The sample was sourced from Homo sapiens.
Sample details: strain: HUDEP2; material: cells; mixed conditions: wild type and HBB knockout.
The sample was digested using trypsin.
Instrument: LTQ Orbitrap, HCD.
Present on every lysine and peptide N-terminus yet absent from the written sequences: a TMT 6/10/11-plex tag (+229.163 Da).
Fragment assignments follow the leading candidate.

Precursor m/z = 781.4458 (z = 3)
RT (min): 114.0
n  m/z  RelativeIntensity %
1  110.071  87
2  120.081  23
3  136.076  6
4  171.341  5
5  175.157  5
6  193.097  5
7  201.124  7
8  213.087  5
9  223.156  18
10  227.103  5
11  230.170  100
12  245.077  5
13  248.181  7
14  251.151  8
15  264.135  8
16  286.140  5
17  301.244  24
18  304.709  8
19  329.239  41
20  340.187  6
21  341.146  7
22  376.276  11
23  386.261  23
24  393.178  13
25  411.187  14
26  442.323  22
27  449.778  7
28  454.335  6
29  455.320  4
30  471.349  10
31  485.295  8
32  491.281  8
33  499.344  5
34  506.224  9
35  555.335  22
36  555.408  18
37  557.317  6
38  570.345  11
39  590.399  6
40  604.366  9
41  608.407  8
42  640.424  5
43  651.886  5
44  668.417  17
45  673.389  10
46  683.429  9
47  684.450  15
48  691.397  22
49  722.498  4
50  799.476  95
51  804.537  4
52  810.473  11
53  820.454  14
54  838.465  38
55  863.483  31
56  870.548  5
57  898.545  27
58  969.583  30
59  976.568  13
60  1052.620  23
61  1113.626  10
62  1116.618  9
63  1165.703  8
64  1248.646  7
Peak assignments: y4 (506.224), y5 +K (863.483), y6 +I (976.568), y7 +H (1113.626), y7++ (557.317), b1 +V (329.239), b2 +I (442.323), b3 +L (555.408), b4 +E (684.450), b5 +D (799.476), b6 +V (898.545), b7 +A (969.583), b8 +M[Oxidation] (1116.618), b8-CH4SO (1052.620), b9-CH4SO (1165.703), a1 (301.244), a6 (870.548), internal-PD (213.087), internal-LH-CO (223.156), internal-ED (245.077), internal-LH (251.151), internal-DVA (286.140), internal-PDQ (341.146), internal-KP (455.320), internal-IK (471.349), internal-KPD (570.345), internal-HIK (608.407), internal-IKPD (683.429), imm H (110.071), imm F (120.081), intact tag (230.170)
Sequence: VILEDVAM[Oxidation]LHIKPDQF (confidence 99%)
Modified residues: oxidation on M8 | Calculated mass: 2341.3121 Da | Explained intensity: 67% | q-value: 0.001 | Precursor neutral mass: 2341.316 Da | Stretches of unproven order: P13-F16